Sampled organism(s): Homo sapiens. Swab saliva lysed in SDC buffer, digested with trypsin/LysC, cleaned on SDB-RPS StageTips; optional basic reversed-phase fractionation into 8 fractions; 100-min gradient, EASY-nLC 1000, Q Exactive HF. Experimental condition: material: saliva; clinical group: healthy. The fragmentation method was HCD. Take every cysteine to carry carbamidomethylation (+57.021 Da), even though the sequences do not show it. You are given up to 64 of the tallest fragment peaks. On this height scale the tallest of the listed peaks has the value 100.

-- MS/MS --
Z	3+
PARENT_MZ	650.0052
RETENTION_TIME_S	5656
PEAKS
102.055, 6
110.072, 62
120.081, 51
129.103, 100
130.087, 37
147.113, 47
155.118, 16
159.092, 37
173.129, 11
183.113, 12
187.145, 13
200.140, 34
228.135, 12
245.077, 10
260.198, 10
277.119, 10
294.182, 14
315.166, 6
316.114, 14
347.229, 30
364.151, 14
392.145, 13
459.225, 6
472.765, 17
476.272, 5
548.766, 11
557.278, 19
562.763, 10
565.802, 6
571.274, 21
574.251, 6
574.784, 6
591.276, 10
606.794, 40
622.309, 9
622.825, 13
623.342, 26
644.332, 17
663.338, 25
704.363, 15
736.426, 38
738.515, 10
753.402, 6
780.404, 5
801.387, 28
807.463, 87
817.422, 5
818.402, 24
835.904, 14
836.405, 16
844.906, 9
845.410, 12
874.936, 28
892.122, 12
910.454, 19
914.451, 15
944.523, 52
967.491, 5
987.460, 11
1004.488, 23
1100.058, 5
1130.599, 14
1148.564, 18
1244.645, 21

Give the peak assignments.
y1 (147.113); y2 (260.198); y3 (347.229); y4 (476.272); y5 (623.342); y6 (736.426); y7 (807.463); y8 (944.523); y8^2 (472.765); y9 (1130.599); y9^2 (565.802); y10 (1244.645); y10^2 (622.825); y13^2 (817.422); y14^2 (874.936); y15^2 (910.454); b2 (200.140); b3 (315.166); b5 (591.276); b6 (704.363); b7 (818.402); b8 (1004.488); b9^2 (571.274); b10^2 (606.794); b11^2 (663.338); b13^2 (801.387); b14^2 (844.906); y1-H2O (129.103); y1-NH3 (130.087); b2-NH3 (183.113); b5-NH3 (574.251); b8-NH3 (987.460); b9-NH3^2 (562.763); b14-H2O^2 (835.904); b14-NH3^2 (836.405); precursor-NH3^3 (644.332); int LN (228.135); int DE (245.077); int EF (277.119); int ADE (316.114); int FES (364.151); int DEF (392.145); immonium E (102.055); immonium H (110.072); immonium F (120.081); immonium W (159.092); b14^2 M+1 (845.410)

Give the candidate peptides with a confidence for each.
KADEFLNWHALFESIK
Estimated probability: 0.99

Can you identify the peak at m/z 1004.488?
Assignment for m/z 1004.488: b8, i.e. the first 8 residues (KADEFLNW), charge 1+.

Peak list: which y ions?
y1, y2, y3, y4, y5, y6, y7, y8, y9, y10, y13, y14 and y15.